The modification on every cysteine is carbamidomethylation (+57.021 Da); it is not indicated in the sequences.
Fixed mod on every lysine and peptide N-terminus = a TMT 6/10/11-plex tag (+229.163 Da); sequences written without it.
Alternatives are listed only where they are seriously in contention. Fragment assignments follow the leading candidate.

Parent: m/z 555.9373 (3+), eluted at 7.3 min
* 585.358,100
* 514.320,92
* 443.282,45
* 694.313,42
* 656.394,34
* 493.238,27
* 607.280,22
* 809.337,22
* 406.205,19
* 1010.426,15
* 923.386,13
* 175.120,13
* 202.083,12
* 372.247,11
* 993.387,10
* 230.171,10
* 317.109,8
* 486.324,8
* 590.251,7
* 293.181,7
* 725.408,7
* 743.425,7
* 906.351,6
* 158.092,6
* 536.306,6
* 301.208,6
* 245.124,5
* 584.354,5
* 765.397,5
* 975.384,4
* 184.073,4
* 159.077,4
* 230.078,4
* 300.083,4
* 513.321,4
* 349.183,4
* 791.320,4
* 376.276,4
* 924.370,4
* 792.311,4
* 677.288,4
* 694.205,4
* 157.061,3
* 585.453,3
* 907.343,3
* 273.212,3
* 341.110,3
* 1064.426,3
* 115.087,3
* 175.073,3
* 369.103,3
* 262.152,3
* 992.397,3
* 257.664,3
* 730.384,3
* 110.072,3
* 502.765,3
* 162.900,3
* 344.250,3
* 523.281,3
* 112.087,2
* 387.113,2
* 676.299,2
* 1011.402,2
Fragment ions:
175.120: y1 +R
262.152: y2 +S
349.183: y3 +S
406.205: y4 +G
493.238: y5 +S
607.280: y6 +N
694.313: y7 +S
809.337: y8 +D
923.386: y9 +N
301.208: b1 +A
372.247: b2 +A
443.282: b3 +A
514.320: b4 +A
585.358: b5 +A
656.394: b6 +A
743.425: b7 +S
158.092: y1-NH3
245.124: y2-NH3
590.251: y6-NH3
676.299: y7-H2O
677.288: y7-NH3
792.311: y8-NH3
906.351: y9-NH3
992.397: y10-H2O
993.387: y10-NH3
1064.426: y11-NH3
273.212: a1
344.250: a2
486.324: a4
157.061: int(SS-H2O)
159.077: int(AS)
175.073: int(SS)
184.073: int(SN-H2O)
202.083: int(SN)
230.078: int(ND)
317.109: int(SND)
112.087: imm. R-NH3
230.171: cleaved tag
ID: AAAAAASNDSNSGSSR
Match confidence: 99%
Formula: C61[13C]4H109N22[15N]O28
Calculated mass: 1664.7917 Da
Mass error: -1.0 ppm
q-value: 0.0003
Protein: RNA-binding protein 15 (RBM15, A0A8V1ABA2)
Residues: 53-68
Measured neutral mass: 1664.790 Da
Stretches of unproven order: none

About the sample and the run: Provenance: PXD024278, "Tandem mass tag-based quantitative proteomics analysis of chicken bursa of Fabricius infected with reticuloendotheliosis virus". The sample was taken from Gallus gallus. The sample: strain: specific-pathogen-free chicken; material: bursa of Fabricius; fraction: 5. Digestion: trypsin. Acquisition: HCD on Q Exactive Plus.